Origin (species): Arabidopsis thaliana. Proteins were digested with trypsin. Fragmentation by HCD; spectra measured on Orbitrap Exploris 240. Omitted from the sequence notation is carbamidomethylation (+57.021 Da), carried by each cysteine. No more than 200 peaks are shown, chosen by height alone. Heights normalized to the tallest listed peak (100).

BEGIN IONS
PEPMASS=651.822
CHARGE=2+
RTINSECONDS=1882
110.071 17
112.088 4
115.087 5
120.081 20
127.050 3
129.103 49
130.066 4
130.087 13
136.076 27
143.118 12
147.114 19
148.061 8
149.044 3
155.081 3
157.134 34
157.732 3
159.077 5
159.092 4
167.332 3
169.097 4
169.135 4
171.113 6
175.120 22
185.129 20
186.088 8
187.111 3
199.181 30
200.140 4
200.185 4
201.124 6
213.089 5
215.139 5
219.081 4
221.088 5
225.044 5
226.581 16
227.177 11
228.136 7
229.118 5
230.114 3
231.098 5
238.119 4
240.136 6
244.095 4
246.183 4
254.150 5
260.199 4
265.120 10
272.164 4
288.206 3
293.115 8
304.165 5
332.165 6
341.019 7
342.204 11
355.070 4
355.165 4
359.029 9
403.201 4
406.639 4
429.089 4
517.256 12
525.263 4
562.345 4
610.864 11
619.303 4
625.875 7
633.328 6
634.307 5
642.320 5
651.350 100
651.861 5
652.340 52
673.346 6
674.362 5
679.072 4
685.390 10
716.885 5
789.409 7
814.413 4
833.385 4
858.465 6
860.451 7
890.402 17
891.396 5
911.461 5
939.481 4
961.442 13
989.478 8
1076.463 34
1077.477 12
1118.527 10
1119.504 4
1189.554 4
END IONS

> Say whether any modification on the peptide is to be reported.
No modification to report.

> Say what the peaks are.
y1 = 175.120, y5 = 517.256, y7 = 673.346, y8 = 833.385, y9 = 890.402, y10 = 961.442, y11 = 1076.463, y12 = 1189.554, b2 = 227.177, b3 = 342.204, a2 = 199.181, internal-DAG = 244.095, R-NH3 immonium = 112.088, a2 iso1 = 200.185

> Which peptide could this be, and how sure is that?
ILDAGCGVGGPMR
Est. probability: 0.99
Other possibilities: n/a